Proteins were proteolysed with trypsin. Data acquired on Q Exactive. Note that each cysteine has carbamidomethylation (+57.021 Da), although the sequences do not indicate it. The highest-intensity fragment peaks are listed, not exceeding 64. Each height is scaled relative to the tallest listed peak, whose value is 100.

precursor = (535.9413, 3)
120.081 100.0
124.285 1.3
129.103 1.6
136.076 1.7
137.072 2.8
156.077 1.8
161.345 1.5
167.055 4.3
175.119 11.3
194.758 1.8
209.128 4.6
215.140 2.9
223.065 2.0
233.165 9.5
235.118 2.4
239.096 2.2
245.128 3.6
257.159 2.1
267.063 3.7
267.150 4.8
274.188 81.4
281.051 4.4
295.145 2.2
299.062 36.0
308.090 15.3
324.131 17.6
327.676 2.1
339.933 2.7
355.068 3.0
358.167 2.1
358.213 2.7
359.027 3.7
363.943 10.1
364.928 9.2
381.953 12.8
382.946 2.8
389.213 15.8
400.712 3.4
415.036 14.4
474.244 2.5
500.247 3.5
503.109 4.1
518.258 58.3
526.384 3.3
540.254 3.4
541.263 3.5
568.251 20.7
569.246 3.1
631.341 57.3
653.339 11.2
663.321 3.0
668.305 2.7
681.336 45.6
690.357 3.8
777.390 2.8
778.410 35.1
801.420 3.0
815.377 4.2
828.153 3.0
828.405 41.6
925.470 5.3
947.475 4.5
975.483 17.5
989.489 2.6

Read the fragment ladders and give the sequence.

The precursor at m/z 535.9413, charge 3+, has a neutral mass of 1604.802 Da.

From the C-terminus, the y series, with water plus one proton (19.018) as its origin:
y1 175.119: +156.101 = R
y2 274.188: +99.069 = V
y3 389.213: +115.025 = D
y4 518.258: +129.045 = E
y5 631.341: +113.083 = L/I
y6 778.410: +147.069 = F
y7 925.470: +147.060 = F
Delta mass, final y ion to intact peptide (MH+): 680.34 = a gap of unknown composition

b ladder (N-terminus first), start = proton (1.007):
b? 324.131: +323.124 = a gap, perhaps H + W
b? 568.251: +244.120 = a gap, perhaps F + P, or L/I + M
b? 681.336: +113.085 = L/I
b? 828.405: +147.069 = F

Partial sequence: (323.124 Da)(244.120 Da)LFFLEDVR. Any L could be I.

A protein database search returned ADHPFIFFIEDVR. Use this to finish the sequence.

323.124: ADH, 323.123 by calculation
244.120: PF, 244.121 by calculation
The peptide's calculated mass is 1604.799 Da.

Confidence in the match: 99%
Fragment annotation: 120.081: immonium F, 175.119: y1+, 235.118: internal HP, 245.128: internal PF, 257.159: y2-NH3+, 267.150: internal FF-CO, 274.188: y2+, 295.145: internal FF, 324.131: b3+, 358.213: internal PFI, 389.213: y3+, 500.247: y4-H2O+, 518.258: y4+, 540.254: a5+, 568.251: b5+, 631.341: y5+, 653.339: a6+, 663.321: b6-H2O+, 681.336: b6+, 778.410: y6+, 828.405: b7+, 925.470: y7+